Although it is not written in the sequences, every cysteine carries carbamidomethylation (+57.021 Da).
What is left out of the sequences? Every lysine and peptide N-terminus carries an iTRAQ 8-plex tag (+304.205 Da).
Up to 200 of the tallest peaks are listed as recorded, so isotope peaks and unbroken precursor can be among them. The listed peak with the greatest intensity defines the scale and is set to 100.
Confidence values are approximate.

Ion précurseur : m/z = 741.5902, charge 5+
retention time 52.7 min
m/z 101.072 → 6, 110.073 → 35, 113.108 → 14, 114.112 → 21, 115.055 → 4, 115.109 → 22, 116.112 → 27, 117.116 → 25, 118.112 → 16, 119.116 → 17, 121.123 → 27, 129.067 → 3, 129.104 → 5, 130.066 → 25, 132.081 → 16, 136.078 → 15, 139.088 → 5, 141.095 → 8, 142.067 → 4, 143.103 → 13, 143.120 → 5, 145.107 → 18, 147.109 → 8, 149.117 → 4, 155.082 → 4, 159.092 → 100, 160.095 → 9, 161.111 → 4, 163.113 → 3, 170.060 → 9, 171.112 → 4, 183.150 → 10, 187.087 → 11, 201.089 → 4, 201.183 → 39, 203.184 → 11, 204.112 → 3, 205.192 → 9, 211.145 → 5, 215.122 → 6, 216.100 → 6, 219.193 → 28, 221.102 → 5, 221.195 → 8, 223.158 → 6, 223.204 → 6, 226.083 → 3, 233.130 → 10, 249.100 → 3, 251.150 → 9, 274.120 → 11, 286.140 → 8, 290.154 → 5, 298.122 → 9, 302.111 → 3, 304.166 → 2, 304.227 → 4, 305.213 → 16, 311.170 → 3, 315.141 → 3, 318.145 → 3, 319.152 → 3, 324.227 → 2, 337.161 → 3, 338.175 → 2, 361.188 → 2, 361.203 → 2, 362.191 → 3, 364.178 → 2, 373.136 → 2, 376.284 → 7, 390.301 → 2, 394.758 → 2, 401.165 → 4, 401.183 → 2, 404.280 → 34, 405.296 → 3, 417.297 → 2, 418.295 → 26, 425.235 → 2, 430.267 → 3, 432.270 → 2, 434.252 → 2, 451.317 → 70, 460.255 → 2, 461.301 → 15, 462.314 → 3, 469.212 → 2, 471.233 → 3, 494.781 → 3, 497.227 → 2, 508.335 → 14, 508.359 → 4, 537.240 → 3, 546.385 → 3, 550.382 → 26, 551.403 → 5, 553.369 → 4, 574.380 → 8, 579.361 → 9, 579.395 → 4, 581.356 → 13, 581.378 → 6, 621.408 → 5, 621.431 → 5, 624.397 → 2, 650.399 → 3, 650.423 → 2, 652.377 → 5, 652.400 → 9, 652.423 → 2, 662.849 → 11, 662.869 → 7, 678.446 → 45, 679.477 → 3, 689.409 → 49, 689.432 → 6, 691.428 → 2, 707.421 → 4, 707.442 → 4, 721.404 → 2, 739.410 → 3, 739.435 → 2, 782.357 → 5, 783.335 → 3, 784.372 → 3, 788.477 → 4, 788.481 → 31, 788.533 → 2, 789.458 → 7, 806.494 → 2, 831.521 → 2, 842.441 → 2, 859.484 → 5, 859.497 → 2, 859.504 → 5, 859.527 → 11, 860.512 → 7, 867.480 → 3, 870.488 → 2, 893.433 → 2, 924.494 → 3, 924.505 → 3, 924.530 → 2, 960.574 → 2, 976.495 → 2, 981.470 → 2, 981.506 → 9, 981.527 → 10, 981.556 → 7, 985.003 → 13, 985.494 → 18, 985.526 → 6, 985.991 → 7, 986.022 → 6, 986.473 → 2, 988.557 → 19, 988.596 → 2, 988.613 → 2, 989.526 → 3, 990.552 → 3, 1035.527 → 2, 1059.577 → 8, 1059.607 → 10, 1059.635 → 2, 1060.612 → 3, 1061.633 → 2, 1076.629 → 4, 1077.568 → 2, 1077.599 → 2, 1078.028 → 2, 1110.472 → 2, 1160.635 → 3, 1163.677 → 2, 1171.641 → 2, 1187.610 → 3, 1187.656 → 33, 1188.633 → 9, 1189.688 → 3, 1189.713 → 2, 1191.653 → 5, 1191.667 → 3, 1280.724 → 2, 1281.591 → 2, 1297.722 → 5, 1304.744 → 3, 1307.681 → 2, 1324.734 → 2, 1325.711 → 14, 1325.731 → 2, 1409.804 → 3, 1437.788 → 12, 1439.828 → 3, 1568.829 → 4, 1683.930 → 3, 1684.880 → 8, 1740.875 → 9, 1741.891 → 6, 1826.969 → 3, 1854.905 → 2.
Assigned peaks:
113.108	reporter ion
114.112	reporter ion
115.109	reporter ion
116.112	reporter ion
117.116	reporter ion
118.112	reporter ion
119.116	reporter ion
121.123	reporter ion
136.078	immonium Y
305.213	tag ion
390.301	a1
418.295	b1
451.317	y1
508.335	y2
553.369	a2
581.356	b2
624.397	a3
650.423	y4
652.400	b3
707.442	y5
721.404	b4-H2O
739.435	b4
867.480	b5
870.488	y6
924.505	b6
981.527	b7
1191.653	b9
1304.744	b10
Rank 1: LYASQGGPIILSQIENEYGNIDGPYGAAGK
How sure: 90%
Lower-ranked matches: n/a
PTMs: only the fixed ones
Elemental formula: C152[13C]14H259N41[15N]2O52
Mass error: -5.6 ppm
Share of listed intensity explained: 23%
Bond coverage: 14 of 29
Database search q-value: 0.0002
Precursor neutral mass: 3702.915 Da
Probable second peptide in the scan: VGLDVAEAQHLMDGLDWQGAVK/4 at m/z 740.90, with b2 461.301, y2 550.382, b3 574.380, y4 678.446, b4 689.409, b5 788.477, b7 988.557, b9 1187.656, b11 1437.788, b12 1568.829, b14 1740.875

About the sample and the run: Biological source: Arachis hypogaea. Recorded for this sample: run type: fraction series; material: shell; extract: high-pH reversed-phase peptide fraction; itraq channels: mixed treatment conditions. Enzyme: trypsin. Spectra from TripleTOF 5600.